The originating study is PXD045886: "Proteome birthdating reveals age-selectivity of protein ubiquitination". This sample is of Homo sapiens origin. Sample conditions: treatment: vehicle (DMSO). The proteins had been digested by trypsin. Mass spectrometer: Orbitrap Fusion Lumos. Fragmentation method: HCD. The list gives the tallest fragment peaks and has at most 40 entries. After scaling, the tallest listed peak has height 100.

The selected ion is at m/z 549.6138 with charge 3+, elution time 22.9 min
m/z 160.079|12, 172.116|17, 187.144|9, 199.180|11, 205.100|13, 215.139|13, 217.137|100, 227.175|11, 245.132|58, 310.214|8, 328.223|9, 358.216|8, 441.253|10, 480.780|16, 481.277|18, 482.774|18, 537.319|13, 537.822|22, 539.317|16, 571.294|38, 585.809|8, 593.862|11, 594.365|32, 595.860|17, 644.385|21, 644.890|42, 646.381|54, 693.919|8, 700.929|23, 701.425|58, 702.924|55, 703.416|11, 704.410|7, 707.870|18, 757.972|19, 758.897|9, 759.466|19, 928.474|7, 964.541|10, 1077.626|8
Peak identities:
585.809	y10^2
707.870	y12^2 +ML
205.100	a2
Hits:
1. MTMLLLYHSTMSSK(+4.03) (confidence 40%)
2. other (confidence 60%)
Precursor neutral mass: 1645.820 Da